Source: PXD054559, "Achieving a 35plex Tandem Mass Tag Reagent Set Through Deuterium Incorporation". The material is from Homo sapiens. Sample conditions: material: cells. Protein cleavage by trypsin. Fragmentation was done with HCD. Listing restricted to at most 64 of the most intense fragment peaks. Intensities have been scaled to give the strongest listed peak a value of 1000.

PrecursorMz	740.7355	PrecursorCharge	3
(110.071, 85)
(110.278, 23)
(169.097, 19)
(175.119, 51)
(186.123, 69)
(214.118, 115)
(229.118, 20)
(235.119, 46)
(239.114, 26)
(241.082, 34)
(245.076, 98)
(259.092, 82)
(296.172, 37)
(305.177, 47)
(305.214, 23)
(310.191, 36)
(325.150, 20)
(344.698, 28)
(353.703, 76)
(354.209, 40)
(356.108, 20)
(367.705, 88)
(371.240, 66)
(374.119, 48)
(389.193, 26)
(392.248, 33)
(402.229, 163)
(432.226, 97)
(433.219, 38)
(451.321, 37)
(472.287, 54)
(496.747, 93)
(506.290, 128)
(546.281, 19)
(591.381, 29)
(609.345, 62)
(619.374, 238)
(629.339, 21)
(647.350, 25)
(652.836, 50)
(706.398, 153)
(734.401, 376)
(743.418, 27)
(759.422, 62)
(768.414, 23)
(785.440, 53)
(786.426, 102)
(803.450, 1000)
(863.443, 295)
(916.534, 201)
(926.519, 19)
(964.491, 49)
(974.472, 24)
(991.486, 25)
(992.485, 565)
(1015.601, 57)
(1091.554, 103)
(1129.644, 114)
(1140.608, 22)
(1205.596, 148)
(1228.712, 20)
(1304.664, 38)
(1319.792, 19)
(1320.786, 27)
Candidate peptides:
1. (tmtpro)-SNLDEEVNVIPPHTPVR 99%
Mods: a TMTpro tag on the N-terminus | Molecular formula: C91[13C]7H159N25[15N]2O31 | Calculated mass: 2219.1871 Da | Explained intensity: 87% | Backbone bonds with an ion: 15 of 16 | Residues whose order the peaks leave open: P15-V16
What each peak is: 803.450 -> y7, 992.485 -> b6, 734.401 -> b4, 863.443 -> b5, 619.374 -> b3, 916.534 -> y8, 402.229 -> y7++, 706.398 -> y6, 1205.596 -> b8, 506.290 -> b2, 214.118 -> int(VN), 1129.644 -> y10, 1091.554 -> b7, 786.426 -> y7-NH3, 245.076 -> int(DE), 110.071 -> immonium H, 259.092 -> int(EE), 353.703 -> y6++, 186.123 -> y3++, 371.240 -> y3, 609.345 -> y5, 1015.601 -> y9, 472.287 -> y4, 785.440 -> y7-H2O, 175.119 -> y1, 964.491 -> a6, 374.119 -> int(DEE), 305.177 -> y5++, 235.119 -> int(PH), 354.209 -> y3-NH3, 433.219 -> int(PPHT), 1304.664 -> b9, 296.172 -> y5-H2O++, 241.082 -> int(EE-H2O), 392.248 -> b1, 591.381 -> a3, 344.698 -> y6-H2O++, 239.114 -> int(HT), 974.472 -> b6-H2O, 305.214 -> intact tag, 629.339 -> int(PPHTPV), 229.118 -> int(LD), 1228.712 -> y11, 356.108 -> int(DEE-H2O)